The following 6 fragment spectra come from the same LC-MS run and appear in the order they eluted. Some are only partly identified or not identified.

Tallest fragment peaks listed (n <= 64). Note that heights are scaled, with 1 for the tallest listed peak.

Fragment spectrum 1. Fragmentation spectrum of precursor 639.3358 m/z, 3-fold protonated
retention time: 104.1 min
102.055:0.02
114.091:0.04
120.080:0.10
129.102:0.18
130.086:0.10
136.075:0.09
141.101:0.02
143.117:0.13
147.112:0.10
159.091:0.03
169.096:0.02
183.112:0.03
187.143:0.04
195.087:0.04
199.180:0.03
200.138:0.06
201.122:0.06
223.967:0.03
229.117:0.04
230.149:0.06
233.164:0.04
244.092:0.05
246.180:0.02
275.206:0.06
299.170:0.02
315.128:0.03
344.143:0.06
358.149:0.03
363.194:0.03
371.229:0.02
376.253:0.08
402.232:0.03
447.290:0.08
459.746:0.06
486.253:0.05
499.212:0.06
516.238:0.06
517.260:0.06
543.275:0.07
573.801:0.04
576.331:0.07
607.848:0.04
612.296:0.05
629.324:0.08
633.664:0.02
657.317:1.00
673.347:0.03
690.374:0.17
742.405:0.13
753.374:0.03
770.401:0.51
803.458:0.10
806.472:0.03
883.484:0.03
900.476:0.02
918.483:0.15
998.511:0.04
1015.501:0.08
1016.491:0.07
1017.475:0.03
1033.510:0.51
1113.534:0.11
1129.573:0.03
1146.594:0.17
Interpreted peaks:
y5 690.374
y7 918.483
y7 2+ 459.746
y8 1033.510
y8 2+ 517.260
y9 1146.594
y9 2+ 573.801
b7 770.401
b8 883.484
b9 998.511
y5-NH3 673.347
y7-H2O 900.476
y8-H2O 1015.501
y8-NH3 1016.491
y9-NH3 1129.573
precursor-NH3 3+ 633.664
int(DEV) 344.143
E immonium 102.055
Y immonium 136.075
Peptide call: LPIYEPGLDEVVKQC(cam)R (tentative); alternatively LPIYEPGLEDVVKQC(cam)R (doubtful)
Neutral mass: 1914.986 Da

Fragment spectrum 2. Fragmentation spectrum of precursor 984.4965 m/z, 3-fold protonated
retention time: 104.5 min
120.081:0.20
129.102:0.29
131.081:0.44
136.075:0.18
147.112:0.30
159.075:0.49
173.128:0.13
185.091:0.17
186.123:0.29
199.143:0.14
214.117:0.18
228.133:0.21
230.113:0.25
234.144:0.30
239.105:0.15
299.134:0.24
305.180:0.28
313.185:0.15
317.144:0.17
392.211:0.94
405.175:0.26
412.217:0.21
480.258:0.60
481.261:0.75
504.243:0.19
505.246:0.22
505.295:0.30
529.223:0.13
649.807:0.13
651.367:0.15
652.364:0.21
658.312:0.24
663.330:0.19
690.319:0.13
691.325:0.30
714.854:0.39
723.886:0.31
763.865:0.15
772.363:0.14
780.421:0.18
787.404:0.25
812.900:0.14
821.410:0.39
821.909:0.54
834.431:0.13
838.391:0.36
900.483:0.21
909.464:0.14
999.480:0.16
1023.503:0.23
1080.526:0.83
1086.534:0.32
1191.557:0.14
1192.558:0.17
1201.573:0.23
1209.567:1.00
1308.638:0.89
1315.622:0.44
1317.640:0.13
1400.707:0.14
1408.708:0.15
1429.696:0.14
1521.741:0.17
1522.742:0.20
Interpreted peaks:
b13 2+ 714.854
b15 2+ 821.410
b15-NH3 2+ 812.900
F immonium 120.081
b15 2+ iso1 821.909
Peptide call: DILDEEKANDLTANVPLSFNDVLKMF (tentative); alternatively ETRITNGFTTPPILTDSVNEQMLSTGK selected as M+1 (doubtful)
Neutral mass: 2950.468 Da

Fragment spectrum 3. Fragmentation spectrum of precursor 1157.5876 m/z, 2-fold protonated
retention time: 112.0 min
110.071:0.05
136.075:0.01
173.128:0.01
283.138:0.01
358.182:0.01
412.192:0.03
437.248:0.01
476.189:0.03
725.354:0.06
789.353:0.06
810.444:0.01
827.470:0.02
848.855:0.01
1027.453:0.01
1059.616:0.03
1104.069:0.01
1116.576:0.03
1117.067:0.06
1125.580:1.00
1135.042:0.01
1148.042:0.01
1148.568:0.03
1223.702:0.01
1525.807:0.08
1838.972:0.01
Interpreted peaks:
y9 827.470
y13 1223.702
y16 1525.807
y19 1838.972
b4 476.189
b7 789.353
y9-NH3 810.444
b4-CH4SO 412.192
b7-CH4SO 725.354
b10-CH4SO 1027.453
precursor-CH4SO 2+ 1125.580
precursor-H2O 2+ 1148.568
Peptide call: RGM(ox)DVVDMGNPLSVPVGGATLGR (tentative)
Neutral mass: 2313.161 Da

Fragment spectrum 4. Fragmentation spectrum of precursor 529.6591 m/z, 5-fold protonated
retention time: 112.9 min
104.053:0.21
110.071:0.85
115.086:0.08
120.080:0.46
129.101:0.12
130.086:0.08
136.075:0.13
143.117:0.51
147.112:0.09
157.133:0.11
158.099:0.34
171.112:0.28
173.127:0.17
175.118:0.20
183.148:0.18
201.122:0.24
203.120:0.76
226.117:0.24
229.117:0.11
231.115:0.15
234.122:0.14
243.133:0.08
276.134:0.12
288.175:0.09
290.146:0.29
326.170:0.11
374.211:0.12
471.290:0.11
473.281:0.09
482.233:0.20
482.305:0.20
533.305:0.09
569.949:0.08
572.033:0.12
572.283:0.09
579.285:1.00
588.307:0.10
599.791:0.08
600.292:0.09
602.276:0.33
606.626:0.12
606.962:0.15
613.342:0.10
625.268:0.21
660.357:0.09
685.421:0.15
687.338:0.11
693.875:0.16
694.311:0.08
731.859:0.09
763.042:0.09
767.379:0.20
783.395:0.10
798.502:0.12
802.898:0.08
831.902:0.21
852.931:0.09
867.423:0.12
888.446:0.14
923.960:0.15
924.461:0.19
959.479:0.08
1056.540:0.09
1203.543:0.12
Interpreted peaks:
y1 175.118
y4 482.233
y5 579.285
y5 2+ 290.146
y6 694.311
y10 1203.543
y10 2+ 602.276
y17 3+ 687.338
b2 231.115
a2 203.120
int(VE-CO) 201.122
int(PQ) 226.117
int(VE) 229.117
int(QF) 276.134
int(VEP) 326.170
int(PQFHD) 625.268
M immonium 104.053
H immonium 110.071
F immonium 120.080
Y immonium 136.075
Peptide call: MVEPQHLDQLLHPQFHDPSGYR (fairly confident)
Mods: none
Monoisotopic mass: 2643.2652 Da
Neutral mass: 2643.259 Da

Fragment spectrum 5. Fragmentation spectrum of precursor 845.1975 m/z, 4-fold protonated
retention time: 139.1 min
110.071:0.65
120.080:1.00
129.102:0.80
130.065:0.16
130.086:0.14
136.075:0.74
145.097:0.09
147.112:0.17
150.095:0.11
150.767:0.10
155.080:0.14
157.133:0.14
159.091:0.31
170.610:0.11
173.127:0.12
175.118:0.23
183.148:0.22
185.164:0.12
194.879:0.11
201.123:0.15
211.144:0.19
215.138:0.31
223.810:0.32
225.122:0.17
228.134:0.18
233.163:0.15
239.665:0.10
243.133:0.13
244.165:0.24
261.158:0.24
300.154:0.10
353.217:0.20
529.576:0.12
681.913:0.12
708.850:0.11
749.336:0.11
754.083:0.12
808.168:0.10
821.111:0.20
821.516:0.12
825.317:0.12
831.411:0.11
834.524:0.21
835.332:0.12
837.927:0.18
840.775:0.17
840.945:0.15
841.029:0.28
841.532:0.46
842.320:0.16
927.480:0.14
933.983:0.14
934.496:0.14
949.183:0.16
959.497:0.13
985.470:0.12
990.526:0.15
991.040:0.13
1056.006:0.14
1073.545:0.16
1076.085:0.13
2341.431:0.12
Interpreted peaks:
y1 147.112
y2 244.165
b2 261.158
b17 2+ 933.983
b18 2+ 990.526
y1-H2O 129.102
y1-NH3 130.086
a2 233.163
precursor-NH3 4+ 840.945
H immonium 110.071
F immonium 120.080
Peptide call: IFSHMKPNSILGLSHGFLLGHLQSSGLDFPK (tentative)
Neutral mass: 3376.761 Da

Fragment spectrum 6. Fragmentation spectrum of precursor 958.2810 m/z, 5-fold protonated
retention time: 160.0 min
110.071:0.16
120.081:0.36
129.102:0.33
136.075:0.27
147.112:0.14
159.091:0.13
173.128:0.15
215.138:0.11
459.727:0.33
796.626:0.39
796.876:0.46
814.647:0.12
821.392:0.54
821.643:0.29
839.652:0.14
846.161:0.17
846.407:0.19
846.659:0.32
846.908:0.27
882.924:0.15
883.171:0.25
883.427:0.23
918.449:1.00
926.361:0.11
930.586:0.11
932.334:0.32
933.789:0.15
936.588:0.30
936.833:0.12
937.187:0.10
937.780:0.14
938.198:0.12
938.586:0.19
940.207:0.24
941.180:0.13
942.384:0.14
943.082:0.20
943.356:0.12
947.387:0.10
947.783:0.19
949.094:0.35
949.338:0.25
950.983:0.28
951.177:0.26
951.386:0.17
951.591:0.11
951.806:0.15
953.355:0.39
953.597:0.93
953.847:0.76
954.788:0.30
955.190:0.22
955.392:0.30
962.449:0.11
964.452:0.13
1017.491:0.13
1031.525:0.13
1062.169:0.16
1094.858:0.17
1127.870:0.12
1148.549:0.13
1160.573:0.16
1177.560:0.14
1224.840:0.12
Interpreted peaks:
y1 147.112
y8 821.392
y9 918.449
y9 2+ 459.727
y10 1031.525
y11 1160.573
b21 2+ 1148.549
b30 3+ 1094.858
b31 3+ 1127.870
y1-H2O 129.102
H immonium 110.071
F immonium 120.081
Y immonium 136.075
W immonium 159.091
Peptide call: YANSHEWVKHEGSVATIGITDHAQDHLGEVVFVELPEANSSVSK (doubtful)
Neutral mass: 4786.369 Da

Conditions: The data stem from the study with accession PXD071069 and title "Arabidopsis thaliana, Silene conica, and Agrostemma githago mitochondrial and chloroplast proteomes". Conditions of this sample: organism: Arabidopsis thaliana; strain: Col-0; material: purified chloroplasts from rosette leaves; time: about 9 weeks after sowing; medium: potting mix, short day (10 h light); extract: PreOmics iST lysis, S-trap tryptic digest. The sample was digested using trypsin. Tandem mass spectra were obtained on Q Exactive HF by means of HCD fragmentation.